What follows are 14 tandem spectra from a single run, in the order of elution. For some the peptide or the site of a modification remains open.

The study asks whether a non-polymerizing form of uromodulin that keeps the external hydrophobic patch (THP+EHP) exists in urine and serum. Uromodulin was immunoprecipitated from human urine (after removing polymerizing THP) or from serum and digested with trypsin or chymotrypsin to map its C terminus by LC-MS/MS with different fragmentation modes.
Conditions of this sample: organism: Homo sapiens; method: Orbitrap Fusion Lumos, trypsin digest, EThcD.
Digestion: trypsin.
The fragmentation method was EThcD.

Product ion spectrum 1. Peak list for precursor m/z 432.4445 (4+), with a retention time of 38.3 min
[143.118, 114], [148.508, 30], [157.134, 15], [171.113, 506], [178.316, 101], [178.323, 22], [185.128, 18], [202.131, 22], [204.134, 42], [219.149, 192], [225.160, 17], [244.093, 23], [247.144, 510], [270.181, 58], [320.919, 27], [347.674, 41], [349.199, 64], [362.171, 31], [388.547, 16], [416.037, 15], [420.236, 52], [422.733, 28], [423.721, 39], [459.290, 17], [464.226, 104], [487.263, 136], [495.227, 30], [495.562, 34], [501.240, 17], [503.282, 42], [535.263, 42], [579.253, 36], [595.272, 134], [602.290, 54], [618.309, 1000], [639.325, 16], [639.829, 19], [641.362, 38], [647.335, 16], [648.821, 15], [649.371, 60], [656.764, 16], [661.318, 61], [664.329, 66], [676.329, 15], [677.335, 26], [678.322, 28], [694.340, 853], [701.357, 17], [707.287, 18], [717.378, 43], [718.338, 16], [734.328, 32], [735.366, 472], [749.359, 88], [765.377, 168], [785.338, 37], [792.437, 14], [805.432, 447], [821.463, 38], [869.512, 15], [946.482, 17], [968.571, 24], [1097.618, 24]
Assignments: y7++ (501.240); y11+++ (495.227); z11++ (734.328); b2 (244.093); c10++ (656.764); c11++ (707.287); c12++ (785.338); y11+++ 13C (495.562)
Rank 1: DQMVDHWMDHTRR
Probability correct: 0.90
Another precursor seems to contribute: VAVDDFAK [z=2] - b2 (171.113); b3 (270.181); y5 (595.272); y6 (694.340); b7 (718.338); y7 (765.377)

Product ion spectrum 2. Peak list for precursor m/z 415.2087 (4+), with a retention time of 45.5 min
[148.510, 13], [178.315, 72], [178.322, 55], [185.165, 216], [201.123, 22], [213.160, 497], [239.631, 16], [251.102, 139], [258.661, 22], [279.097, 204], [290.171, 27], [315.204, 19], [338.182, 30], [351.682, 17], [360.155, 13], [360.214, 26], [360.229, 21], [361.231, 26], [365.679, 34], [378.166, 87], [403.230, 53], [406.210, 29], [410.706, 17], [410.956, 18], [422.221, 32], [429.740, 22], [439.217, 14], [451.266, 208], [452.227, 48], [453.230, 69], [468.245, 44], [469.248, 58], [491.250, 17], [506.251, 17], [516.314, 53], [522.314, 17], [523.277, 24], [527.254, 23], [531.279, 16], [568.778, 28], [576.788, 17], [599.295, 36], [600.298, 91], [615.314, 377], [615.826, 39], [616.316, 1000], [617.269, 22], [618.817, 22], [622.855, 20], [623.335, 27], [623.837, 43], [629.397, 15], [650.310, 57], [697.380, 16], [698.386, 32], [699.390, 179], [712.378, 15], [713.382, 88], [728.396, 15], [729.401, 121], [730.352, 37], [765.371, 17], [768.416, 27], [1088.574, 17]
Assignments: y3 (439.217); y9++ (527.254); y10++ (576.788); z10++ (568.778); z11++ (650.310); b3 (506.251); c2 (360.214); c3 (523.277); c6++ (429.740); c10++ (618.817); p-H2O++++ (410.706); p-H2O++++ 13C (410.956)
Rank 1: RWYVVHAYSGYEK
Probability correct: 0.90
Another precursor seems to contribute: GSHYTALIEVR [z=3] - y3 (403.230); y4 (516.314); b6 (617.269); y5 (629.397); b7 (730.352)

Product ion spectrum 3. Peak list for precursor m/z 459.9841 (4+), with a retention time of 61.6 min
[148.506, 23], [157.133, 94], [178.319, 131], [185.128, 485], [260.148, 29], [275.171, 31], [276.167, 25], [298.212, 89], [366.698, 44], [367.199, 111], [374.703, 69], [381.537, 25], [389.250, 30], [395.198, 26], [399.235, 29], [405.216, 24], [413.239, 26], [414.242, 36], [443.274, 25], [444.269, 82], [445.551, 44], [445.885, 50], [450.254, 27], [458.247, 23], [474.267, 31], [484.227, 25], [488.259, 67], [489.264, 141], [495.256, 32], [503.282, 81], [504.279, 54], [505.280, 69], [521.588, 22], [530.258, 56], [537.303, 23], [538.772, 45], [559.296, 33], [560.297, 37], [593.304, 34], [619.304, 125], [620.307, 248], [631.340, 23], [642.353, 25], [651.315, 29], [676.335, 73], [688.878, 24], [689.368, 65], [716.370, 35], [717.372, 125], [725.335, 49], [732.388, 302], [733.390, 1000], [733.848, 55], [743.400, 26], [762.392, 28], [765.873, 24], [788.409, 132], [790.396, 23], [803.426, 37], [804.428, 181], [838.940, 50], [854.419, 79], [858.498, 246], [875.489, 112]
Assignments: y3 (275.171); y5 (503.282); y6 (631.340); z7 (762.392); z12++ (651.315); b9++ (530.258); b11+++ (445.551); b12++ (725.335); b13+++ (521.588); c4 (537.303); c6++ (395.198); c8++ (495.256); c9++ (538.772); c11++ (676.335); c12++ (733.848); c13++ (790.396); c15++ (854.419); b11+++ 13C (445.885)
Rank 1: KYLDHDTVSFQDIAGK
Probability correct: 0.90
Another precursor seems to contribute: LALDDITR [z=2] - b2 (185.128); y2 (276.167); b3 (298.212); y3 (389.250); b4 (413.239); y4 (504.279); y5 (619.304); y6 (732.388); y7 (803.426)

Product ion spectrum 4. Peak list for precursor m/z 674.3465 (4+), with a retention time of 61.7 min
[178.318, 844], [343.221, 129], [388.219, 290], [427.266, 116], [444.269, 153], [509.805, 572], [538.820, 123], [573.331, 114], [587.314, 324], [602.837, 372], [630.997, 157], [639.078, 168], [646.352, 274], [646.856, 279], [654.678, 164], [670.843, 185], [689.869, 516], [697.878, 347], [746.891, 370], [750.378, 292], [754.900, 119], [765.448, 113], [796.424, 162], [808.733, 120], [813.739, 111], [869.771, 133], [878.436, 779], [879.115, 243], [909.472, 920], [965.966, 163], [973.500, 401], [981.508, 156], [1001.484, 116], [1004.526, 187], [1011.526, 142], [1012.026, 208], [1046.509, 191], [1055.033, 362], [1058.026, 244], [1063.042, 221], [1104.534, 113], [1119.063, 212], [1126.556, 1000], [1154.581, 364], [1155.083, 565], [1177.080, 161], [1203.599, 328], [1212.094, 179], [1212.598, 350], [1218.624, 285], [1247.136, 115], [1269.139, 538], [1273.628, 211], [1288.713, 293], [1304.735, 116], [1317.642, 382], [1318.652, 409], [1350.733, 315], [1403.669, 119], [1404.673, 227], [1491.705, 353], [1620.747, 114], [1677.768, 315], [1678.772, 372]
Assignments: y13++ (697.878); y14++ (754.900); y18+++ (630.997); y19++ (981.508); y19+++ (654.678); y20++ (1063.042); y23+++ (813.739); z3 (343.221); z4 (444.269); z7 (765.448); z9++ (509.805); z11++ (602.837); z12++ (646.352); z13++ (689.869); z14++ (746.891); z15++ (796.424); z17++ (909.472); z19++ (973.500); z20++ (1055.033); z21++ (1119.063); z22++ (1154.581); z23++ (1212.094); z25+++ (869.771); c4 (388.219); c6 (587.314); c7 (750.378); c9 (878.436); c11 (1104.534); c12 (1203.599); c13 (1317.642); c14 (1404.673); c15 (1491.705); c16 (1620.747); c17 (1677.768); c19++ (965.966); c20++ (1001.484); c21++ (1058.026); c22++ (1126.556); c23++ (1177.080); c24++ (1212.598); c24+++ (808.733); c25++ (1269.139); c14-H (1403.669); z12++ 13C (646.856); z22++ 13C (1155.083); c13 13C (1318.652); c17 13C (1678.772)
Rank 1: AAIDAQYAGEPVNSSEGRPALHTALR
Probability correct: 0.99

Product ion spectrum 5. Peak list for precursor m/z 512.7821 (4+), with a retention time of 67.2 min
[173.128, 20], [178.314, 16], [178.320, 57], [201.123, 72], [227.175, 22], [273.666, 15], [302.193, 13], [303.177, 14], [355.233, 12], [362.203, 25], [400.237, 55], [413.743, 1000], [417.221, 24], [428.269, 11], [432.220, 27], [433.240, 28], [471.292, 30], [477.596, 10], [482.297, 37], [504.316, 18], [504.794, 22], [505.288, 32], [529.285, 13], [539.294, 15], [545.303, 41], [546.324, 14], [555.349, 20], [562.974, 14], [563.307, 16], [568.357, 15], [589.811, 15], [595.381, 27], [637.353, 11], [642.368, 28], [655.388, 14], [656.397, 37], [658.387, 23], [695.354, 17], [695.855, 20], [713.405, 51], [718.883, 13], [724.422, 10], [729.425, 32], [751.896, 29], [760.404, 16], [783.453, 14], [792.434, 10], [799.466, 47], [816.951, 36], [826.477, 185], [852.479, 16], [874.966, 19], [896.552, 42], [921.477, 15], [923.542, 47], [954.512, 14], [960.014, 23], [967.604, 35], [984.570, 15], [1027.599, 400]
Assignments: y4 (362.203); y5 (433.240); y6 (546.324); y6++ (273.666); z5 (417.221); z9++ (432.220); b14++ (751.896); b15+++ (539.294); b16+++ (562.974); c14++ (760.404); c15++ (816.951); c16++ (852.479); c19++ (960.014); y2-NH3 (201.123); b16+++ 13C (563.307)
Rank 1: GVGRLLMNTARDFALASGAK
Probability correct: 0.90

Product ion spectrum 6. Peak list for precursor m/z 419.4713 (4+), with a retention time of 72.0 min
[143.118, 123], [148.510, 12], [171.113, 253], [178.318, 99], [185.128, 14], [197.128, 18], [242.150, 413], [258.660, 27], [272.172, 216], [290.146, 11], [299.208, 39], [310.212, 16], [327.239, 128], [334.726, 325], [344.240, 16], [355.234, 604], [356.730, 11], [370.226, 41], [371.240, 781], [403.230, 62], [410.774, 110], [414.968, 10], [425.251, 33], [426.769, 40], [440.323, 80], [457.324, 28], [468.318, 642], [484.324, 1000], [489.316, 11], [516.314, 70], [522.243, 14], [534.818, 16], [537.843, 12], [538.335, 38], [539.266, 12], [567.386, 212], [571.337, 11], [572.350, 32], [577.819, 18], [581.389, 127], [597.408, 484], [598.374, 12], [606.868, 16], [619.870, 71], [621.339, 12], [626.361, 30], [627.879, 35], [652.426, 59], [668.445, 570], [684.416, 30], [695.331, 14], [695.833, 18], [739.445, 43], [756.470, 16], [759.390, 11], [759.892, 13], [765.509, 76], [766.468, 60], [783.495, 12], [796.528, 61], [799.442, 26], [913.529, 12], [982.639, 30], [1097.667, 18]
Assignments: y2 (290.146); z4 (522.243); z11++ (695.331); c9++ (577.819); c12++ (759.390); p-H2O++++ (414.968); z11++ 13C (695.833); c12++ 13C (759.892)
Rank 1: LRVPELEYHFTDR
Probability correct: 0.90
Another precursor seems to contribute: GLALLVPR [z=2] - b2 (171.113); b3 (242.150); y2 (272.172); b4 (355.234); y3 (371.240); b5 (468.318); y4 (484.324); b6 (567.386); y5 (597.408); y6 (668.445)

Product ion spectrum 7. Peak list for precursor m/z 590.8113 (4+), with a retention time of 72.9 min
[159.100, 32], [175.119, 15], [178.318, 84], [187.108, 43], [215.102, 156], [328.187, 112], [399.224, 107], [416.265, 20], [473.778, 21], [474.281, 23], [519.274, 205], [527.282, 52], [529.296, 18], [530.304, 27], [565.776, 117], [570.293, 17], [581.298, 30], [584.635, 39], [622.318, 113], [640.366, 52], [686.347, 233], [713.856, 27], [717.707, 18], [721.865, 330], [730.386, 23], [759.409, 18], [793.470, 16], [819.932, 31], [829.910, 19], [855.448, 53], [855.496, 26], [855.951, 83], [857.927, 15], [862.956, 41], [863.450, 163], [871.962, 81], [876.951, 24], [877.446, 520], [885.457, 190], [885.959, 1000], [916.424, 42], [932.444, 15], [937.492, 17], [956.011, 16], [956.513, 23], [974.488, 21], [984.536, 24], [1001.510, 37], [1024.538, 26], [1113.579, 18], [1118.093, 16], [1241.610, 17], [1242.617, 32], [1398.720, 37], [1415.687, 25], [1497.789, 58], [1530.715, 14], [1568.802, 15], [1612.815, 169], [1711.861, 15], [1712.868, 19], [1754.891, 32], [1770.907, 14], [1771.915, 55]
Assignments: y13++ (759.409); z7++ (416.265); z8++ (473.778); z18++ (1001.510); c10 (974.488); c14 (1415.687); c15 (1530.715); c16++ (829.910); z8++ 13C (474.281)
Rank 1: TALGEGNTVNWPASDKFIKSPK
Probability correct: 0.90

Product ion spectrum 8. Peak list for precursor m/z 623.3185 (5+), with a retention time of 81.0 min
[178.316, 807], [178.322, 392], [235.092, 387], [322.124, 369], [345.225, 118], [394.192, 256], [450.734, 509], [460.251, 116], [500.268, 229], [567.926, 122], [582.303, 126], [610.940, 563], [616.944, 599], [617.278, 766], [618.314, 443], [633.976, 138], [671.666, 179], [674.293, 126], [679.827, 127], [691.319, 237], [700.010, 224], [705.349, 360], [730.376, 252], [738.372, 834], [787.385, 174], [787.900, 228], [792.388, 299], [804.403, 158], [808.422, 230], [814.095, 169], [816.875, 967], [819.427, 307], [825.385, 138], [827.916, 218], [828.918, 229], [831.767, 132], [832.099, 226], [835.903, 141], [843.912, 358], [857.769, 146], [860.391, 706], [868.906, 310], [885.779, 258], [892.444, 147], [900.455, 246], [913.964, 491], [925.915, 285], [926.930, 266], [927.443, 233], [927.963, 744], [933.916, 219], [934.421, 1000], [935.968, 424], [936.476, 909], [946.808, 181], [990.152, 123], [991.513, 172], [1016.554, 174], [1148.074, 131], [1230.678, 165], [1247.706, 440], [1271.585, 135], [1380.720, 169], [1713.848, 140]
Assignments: y16+++ (671.666); y17+++ (705.349); z6 (819.427); z12++ (730.376); z15+++ (633.976); z17+++ (700.010); z20+++ (808.422); z26+++ (990.152); b7 (674.293); b8++ (394.192); b9 (900.455); b9++ (450.734); b10++ (500.268); c4 (345.225); c5 (460.251); c7 (691.319); c8 (804.403); c10 (1016.554); c15++ (827.916); c21++ (1148.074); c23+++ (857.769)
Rank 1: KAGADAC(cam)LLVTPYYNKPTQEGLYQHFK
Probability correct: 0.90

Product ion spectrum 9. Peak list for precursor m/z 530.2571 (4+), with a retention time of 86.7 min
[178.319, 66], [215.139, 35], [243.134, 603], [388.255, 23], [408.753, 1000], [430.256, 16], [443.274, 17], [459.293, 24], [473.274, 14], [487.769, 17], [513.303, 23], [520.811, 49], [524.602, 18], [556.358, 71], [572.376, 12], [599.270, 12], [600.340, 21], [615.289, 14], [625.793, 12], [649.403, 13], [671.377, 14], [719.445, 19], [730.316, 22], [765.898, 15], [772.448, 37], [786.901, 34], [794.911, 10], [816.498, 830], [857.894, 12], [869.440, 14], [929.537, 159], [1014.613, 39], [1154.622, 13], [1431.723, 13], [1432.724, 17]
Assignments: z10++ (625.793); c7 (869.440); c14++ (857.894)
Rank 1: LVEFTFDHHDQNVDFVR
Probability correct: 0.60

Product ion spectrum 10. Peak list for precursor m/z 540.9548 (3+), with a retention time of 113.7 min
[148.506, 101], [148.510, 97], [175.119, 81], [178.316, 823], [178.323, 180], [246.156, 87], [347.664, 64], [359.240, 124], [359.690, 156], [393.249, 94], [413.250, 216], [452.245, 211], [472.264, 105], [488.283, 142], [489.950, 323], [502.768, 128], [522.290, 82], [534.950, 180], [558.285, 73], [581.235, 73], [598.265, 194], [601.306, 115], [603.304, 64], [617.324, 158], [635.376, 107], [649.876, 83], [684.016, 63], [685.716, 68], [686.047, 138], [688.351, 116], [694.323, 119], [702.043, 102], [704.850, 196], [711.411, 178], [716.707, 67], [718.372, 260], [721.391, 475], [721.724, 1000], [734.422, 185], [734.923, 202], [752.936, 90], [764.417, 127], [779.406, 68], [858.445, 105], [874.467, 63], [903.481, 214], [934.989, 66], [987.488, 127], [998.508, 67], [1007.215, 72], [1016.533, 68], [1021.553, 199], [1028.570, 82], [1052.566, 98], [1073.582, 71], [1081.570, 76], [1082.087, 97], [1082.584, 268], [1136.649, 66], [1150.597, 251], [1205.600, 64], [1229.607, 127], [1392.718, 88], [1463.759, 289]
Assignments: y1 (175.119); y2 (246.156); y3 (359.240); y4 (488.283); y5 (617.324); y6 (718.372); y6++ (359.690); y8 (874.467); y12++ (704.850); z4 (472.264); z5 (601.306); z8 (858.445); z9 (987.488); z11 (1229.607); b8 (903.481); c3 (393.249); c4 (522.290); c5 (635.376); c6 (764.417); c9 (1021.553); c10 (1150.597); c12 (1392.718); c13 (1463.759); p-H2O+++ (534.950)
Rank 1: VLYEIEGVTEELAR
Probability correct: 0.99

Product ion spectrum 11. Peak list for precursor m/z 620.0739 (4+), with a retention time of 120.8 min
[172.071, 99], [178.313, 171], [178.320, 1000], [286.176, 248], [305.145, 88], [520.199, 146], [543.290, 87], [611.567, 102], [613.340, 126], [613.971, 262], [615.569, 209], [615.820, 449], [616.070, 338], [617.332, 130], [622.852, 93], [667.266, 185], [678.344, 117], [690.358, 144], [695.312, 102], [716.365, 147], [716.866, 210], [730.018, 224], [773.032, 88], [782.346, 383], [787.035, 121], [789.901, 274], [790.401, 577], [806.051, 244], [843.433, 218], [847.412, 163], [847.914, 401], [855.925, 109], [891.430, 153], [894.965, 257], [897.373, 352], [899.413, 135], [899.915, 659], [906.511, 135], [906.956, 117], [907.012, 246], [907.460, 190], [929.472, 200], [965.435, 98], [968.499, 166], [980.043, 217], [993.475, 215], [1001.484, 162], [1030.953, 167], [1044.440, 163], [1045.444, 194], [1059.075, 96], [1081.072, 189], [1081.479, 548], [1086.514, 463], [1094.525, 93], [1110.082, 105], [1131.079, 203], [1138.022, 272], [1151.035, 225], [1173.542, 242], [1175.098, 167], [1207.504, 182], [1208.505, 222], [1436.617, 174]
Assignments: y11++ (622.852); z5 (543.290); z6 (690.358); z16++ (906.511); z17++ (980.043); z19++ (1081.072); c5 (520.199); c6 (667.266); c16++ (894.965); c17++ (968.499); c20++ (1131.079); y7-NH3 (790.401); p-H2O++++ (615.569); p-NH3++++ (615.820); p-NH3++++ 13C (616.070); z16++ 13C (907.012)
Rank 1: ENGDSFNIKDLLRPATFVPESK
Probability correct: 0.90

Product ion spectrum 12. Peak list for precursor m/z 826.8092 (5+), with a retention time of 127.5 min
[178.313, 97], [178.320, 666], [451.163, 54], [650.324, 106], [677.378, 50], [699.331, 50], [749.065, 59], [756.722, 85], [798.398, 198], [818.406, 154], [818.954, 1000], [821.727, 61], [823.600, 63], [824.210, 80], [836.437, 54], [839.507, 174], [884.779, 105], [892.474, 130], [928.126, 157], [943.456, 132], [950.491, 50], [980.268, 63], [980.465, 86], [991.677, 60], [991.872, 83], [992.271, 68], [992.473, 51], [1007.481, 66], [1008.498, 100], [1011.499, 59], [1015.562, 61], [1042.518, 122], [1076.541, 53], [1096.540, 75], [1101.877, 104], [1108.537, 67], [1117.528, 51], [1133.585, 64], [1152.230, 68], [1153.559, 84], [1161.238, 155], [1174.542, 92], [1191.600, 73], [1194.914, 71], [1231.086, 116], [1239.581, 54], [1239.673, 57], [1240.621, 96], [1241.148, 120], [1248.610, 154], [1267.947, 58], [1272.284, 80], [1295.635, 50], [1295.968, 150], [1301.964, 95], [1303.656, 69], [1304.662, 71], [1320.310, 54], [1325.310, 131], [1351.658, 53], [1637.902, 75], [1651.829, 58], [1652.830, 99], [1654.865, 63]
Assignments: y14 (1651.829); z9 (1007.481); z10 (1108.537); z14++ (818.406); z20++ (1174.542); z21++ (1231.086); z24+++ (943.456); z30+++ (1161.238); b35+++ (1295.635); c7 (650.324); c11 (1076.541); c13 (1303.656); c17++ (892.474); c21++ (1133.585); c23++ (1248.610); c24+++ (884.779); c27+++ (1008.498); c31+++ (1152.230); c32+++ (1194.914); z12+H (1351.658); b35+++ 13C (1295.968); c13 13C (1304.662); y14 13C (1652.830)
Rank 1: ASAAQFGEPLSNIRPNLDRPNDDREEITQAMQAFTAR
Probability correct: 0.90

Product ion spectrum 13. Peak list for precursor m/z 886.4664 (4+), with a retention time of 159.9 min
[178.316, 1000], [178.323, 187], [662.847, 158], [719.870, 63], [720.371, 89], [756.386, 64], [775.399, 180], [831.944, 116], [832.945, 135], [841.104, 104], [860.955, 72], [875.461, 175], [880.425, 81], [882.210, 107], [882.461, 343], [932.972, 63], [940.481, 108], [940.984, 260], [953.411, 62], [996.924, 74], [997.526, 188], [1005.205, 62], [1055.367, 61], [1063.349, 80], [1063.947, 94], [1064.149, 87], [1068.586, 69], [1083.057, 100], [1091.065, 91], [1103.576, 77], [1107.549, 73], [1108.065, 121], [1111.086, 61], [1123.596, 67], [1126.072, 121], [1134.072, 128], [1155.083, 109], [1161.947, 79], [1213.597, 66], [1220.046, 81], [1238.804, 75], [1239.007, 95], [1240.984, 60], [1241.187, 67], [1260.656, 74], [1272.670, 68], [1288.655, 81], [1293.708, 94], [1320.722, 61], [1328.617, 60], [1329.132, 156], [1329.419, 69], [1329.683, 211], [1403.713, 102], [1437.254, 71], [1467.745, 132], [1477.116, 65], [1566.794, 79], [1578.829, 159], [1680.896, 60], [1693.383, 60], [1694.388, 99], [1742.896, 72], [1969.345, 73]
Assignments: y15++ (832.945); y17++ (940.984); y18++ (997.526); y20++ (1134.072); y20+++ (756.386); y23++ (1260.656); y30+++ (1103.576); z12++ (662.847); z13++ (719.870); z16++ (875.461); z17++ (932.972); z20++ (1126.072); b14++ (775.399); b15++ (831.944); c12 (1293.708); c23++ (1272.670); c25++ (1403.713); c27++ (1467.745); c31++ (1693.383); p-NH3++++ (882.210); z13++ 13C (720.371); p-NH3++++ 13C (882.461)
Rank 1: AYHWPALLAPVGSWIDTPLNQPVDFAGTPRPR
Probability correct: 0.90

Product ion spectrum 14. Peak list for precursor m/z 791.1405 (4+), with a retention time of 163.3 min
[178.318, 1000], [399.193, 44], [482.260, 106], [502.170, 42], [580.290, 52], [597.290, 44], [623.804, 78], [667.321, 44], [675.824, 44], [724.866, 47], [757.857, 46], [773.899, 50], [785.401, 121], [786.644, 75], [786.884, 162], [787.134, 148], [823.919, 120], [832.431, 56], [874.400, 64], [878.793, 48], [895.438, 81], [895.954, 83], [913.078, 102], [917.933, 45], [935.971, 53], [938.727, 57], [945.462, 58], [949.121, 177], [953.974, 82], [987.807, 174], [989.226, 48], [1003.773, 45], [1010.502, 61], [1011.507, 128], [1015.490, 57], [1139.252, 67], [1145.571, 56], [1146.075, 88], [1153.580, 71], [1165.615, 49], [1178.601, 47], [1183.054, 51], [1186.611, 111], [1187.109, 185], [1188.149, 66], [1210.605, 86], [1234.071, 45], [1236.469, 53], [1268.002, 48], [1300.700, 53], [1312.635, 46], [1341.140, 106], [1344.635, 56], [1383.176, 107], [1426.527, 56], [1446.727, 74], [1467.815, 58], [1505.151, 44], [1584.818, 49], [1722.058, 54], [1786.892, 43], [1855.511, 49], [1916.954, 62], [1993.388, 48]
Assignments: y14++ (724.866); y18++ (895.954); y22++ (1153.580); y27+++ (987.807); z3 (399.193); z11++ (580.290); z12++ (623.804); z13++ (667.321); z16++ (823.919); z19++ (945.462); z22++ (1145.571); z25++ (1341.140); z28+++ (1015.490); c4 (482.260); c5 (597.290); c17 (1916.954); c23++ (1234.071); c27++ (1446.727); c28+++ (1010.502); p-H2O++++ (786.644); p-NH3++++ (786.884); p-NH3++++ 13C (787.134); z22++ 13C (1146.075)
Rank 1: TVTYDFERLMDGATLVSSSGFGDALIKHM
Probability correct: 0.99